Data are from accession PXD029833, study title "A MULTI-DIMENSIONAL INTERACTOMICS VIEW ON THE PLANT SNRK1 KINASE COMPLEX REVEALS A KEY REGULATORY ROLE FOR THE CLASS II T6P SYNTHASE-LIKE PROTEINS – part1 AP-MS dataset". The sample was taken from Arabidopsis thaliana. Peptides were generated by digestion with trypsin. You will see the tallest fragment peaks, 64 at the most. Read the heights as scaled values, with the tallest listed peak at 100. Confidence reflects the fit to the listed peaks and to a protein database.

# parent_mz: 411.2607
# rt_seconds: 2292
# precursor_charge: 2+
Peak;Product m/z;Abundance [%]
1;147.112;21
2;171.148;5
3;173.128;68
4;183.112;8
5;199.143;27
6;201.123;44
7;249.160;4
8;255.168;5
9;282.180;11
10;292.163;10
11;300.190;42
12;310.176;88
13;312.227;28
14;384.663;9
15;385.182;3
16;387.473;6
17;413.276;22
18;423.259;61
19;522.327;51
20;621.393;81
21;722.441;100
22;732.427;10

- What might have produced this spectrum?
  1. VSILVYK	98%

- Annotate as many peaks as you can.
  - y1, 147.112
- internal SI-CO, 173.128
- internal SI-H2O, 183.112
- internal SI, 201.123
- b3-H2O, 282.180
- y2-H2O, 292.163
- b3, 300.190
- y2, 310.176
- b4, 413.276
- y4, 522.327
- y6, 722.441